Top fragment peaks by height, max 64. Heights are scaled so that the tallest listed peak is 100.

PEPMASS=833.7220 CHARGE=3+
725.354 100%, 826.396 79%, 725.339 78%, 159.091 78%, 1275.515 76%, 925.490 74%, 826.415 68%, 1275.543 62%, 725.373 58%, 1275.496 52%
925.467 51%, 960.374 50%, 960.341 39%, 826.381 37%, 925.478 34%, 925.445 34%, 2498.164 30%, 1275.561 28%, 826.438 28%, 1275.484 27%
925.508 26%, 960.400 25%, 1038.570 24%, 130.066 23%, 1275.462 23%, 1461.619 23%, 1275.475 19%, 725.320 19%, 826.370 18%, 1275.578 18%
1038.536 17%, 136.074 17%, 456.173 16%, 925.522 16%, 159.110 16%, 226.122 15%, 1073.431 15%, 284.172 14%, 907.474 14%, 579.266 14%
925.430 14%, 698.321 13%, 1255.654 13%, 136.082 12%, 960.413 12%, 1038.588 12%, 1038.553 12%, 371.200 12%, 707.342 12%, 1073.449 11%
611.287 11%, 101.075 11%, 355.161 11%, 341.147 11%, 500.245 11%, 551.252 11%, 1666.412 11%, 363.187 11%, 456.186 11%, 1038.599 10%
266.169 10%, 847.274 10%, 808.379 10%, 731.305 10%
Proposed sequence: LPDQDEM(ox)DLSDWLVTPQESHK (prob. 0.98)
Modifications: oxidation on M7; Molecular formula: C107H163N27O40S; Calculated monoisotopic mass: 2498.1271 Da; Explained intensity: 32%; Bonds covered: 10 of 20; Organism: Homo sapiens; Measured neutral mass: 2498.144 Da; Stretches of unproven order: L1-D8, S10-D11, P16-Q17, H20-K21
Identified fragments: imm W (159.091) | y2 (284.172) | int(PDQ) (341.147) | int(PQE) (355.161) | y6^2+ (363.187) | y3 (371.200) | int(PDQD) (456.173) | y4 (500.245) | b5-H2O (551.252) | y5-NH3 (611.287) | y6-H2O (707.342) | y6 (725.354) | y7-H2O (808.379) | y7 (826.396) | y8-H2O (907.474) | y8 (925.478) | b8 (960.374) | y9 (1038.553) | b9 (1073.449) | b11 (1275.496)

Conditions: Biological source: Homo sapiens. Recorded for this sample: run type: fraction series; strain: IHW09090; material: HLA-homozygous B lymphoblastoid cells; medium: RPMI with 15% fetal bovine serum and sodium pyruvate; extract: HLA-DQ-bound peptides (SPVL3 antibody affinity eluate); fraction: RP-HPLC fraction 24. The spectra come from peptides that were not subjected to protease digestion. The experiment used TripleTOF 5600 as its mass spectrometer.